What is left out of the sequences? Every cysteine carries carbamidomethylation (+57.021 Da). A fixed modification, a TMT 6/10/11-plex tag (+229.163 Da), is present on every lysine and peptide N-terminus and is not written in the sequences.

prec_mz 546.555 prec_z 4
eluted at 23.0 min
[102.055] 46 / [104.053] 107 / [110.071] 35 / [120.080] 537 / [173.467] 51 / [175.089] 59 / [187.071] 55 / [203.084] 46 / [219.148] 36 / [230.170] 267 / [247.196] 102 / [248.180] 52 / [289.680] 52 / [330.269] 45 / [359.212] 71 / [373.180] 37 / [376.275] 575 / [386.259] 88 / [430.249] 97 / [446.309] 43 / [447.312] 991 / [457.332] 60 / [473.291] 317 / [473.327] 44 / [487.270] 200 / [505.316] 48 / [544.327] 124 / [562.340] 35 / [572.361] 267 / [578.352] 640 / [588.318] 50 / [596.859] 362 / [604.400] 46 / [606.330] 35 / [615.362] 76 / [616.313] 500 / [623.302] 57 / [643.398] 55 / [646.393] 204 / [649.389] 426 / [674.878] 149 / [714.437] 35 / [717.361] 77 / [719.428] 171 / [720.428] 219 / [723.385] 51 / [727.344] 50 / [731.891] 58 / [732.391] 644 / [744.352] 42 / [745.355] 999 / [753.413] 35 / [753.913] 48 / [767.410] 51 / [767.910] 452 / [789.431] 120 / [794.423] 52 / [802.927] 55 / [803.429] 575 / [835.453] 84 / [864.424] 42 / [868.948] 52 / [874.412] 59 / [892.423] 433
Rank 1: EAGEEFVKDAAMAK
Probability: 99%
Modifications: only the fixed ones | Formula: C88[13C]12H162N19[15N]3O29S | Species: Chaetomium thermophilum | Order not fixed by the main ion series: none
Fragment matches:
  376.275 y1+
  447.312 y2+
  578.352 y3+
  289.680 y3++
  649.389 y4+
  720.428 y5+
  835.453 y6+
  596.859 y7++
  646.393 y8++
  359.212 b1+
  430.249 b2+
  487.270 b3+
  616.313 b4+
  745.355 b5+
  892.423 b6+
  674.878 b8++
  732.391 b9++
  767.910 b10++
  803.429 b11++
  868.948 b12++
  727.344 b5-H2O+
  874.412 b6-H2O+
  723.385 b9-H2O++
  794.423 b11-H2O++
  588.318 a4+
  717.361 a5+
  864.424 a6+
  175.089 AM-CO internal
  187.071 GE internal
  203.084 AM internal
  457.332 VK internal
  473.291 KD internal
  544.327 KDA internal
  572.361 VKD internal
  604.400 FVK internal
  615.362 KDAA internal
  643.398 VKDA internal
  719.428 FVKD internal
  102.055 imm(E)
  104.053 imm(M)
  120.080 imm(F)
  230.170 cleaved tag

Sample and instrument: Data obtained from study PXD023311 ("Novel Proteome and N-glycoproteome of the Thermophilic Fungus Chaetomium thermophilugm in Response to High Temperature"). Species of origin: Thermochaetoides thermophila. Mycelium ground in liquid nitrogen, phenol extraction, trypsin digestion, TMT-10plex labelling, high-pH reversed-phase fractionation; HILIC glycopeptide enrichment with PNGase F deglycosylation; nanoLC-MS/MS data-dependent acquisition on Orbitrap. Cleaved with trypsin. Data were collected with HCD fragmentation on Q Exactive Plus.